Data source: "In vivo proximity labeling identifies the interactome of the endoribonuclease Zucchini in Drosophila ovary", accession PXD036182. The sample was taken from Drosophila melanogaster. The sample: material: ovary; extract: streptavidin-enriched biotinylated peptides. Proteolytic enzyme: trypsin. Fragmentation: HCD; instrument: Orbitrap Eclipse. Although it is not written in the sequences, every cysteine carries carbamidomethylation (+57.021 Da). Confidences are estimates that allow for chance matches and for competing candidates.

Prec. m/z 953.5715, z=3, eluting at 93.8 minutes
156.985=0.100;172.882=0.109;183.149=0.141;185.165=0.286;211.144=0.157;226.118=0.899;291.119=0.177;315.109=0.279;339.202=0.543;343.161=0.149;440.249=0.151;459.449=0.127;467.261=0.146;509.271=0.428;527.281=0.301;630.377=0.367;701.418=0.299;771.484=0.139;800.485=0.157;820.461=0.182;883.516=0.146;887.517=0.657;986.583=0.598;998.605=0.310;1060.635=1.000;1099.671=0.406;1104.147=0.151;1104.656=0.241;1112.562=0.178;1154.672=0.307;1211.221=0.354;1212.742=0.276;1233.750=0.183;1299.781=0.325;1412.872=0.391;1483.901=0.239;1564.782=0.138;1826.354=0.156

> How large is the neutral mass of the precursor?
Take the m/z, subtract 1.00728, multiply what remains by 3, and you get 2857.693 Da.

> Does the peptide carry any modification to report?
Nope.

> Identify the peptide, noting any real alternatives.
1. LVPQLTSPPVNTKALSILVSVAGEALIK	secure

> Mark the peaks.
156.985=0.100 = ?;172.882=0.109 = ?;183.149=0.141 = ?;185.165=0.286 = a2;211.144=0.157 = ?;226.118=0.899 = PQ internal;291.119=0.177 = ?;315.109=0.279 = ?;339.202=0.543 = PQL internal;343.161=0.149 = ?;440.249=0.151 = PQLT internal;459.449=0.127 = ?;467.261=0.146 = ?;509.271=0.428 = PPVNT internal;527.281=0.301 = PQLTS internal;630.377=0.367 = y6;701.418=0.299 = y7;771.484=0.139 = ?;800.485=0.157 = y8;820.461=0.182 = ?;883.516=0.146 = ?;887.517=0.657 = y9;986.583=0.598 = y10;998.605=0.310 = ?;1060.635=1.000 = y21(2+);1099.671=0.406 = y11;1104.147=0.151 = y22(2+);1104.656=0.241 = y22(2+) isotope;1112.562=0.178 = ?;1154.672=0.307 = y23(2+);1211.221=0.354 = y24(2+);1212.742=0.276 = y12;1233.750=0.183 = ?;1299.781=0.325 = y13;1412.872=0.391 = y14;1483.901=0.239 = y15;1564.782=0.138 = ?;1826.354=0.156 = ?

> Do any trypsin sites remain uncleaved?
Total missed: 1 (after K13).